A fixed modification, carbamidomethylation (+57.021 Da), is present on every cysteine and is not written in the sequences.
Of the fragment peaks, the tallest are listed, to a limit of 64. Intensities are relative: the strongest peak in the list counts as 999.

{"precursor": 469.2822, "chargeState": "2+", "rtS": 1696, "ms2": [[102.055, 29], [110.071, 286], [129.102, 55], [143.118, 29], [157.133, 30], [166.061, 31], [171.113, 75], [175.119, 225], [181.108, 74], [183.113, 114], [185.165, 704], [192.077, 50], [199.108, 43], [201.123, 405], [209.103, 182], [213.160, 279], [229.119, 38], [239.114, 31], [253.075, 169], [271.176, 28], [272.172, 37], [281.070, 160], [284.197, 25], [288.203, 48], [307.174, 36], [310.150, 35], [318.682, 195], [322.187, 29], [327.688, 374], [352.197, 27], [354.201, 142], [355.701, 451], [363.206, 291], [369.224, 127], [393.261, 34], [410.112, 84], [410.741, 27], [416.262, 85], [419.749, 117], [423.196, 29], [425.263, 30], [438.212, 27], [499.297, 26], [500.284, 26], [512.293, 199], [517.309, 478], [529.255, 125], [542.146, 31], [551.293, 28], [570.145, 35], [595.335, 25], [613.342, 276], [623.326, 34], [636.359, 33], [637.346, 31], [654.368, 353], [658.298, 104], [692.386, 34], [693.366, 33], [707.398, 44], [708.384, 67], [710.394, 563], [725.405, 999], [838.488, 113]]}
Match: VIAHTQLR
Conf.: very high
PTMs: none | Calculated mass: 936.5505 Da | Precursor mass error: -0.7 ppm | Matched intensity: 60% | Backbone bonds with an ion: 7 of 7 | Order taken from the database: none
Fragment annotation: 110.071 imm(H), 175.119 y(1), 181.108 AH-CO internal, 185.165 a(2), 209.103 AH internal, 213.160 b(2), 239.114 HT internal, 271.176 y(2)-NH3, 284.197 b(3), 288.203 y(2), 310.150 AHT internal, 318.682 y(5)-H2O^2+, 322.187 IAH internal, 327.688 y(5)^2+, 354.201 y(6)-H2O^2+, 363.206 y(6)^2+, 410.741 y(7)-H2O^2+, 416.262 y(3), 419.749 y(7)^2+, 438.212 AHTQ internal, 499.297 y(4)-H2O, 500.284 y(4)-NH3, 517.309 y(4), 636.359 y(5)-H2O, 637.346 y(5)-NH3, 654.368 y(5), 707.398 y(6)-H2O, 708.384 y(6)-NH3, 725.405 y(6), 838.488 y(7)

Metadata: Sample details: organism: Blastocrithidia nonstop; strain: p57; material: cells; extract: tryptic peptides (FASP). Proteins were subjected to digestion with trypsin. Spectra were recorded on LTQ Orbitrap Elite using HCD fragmentation.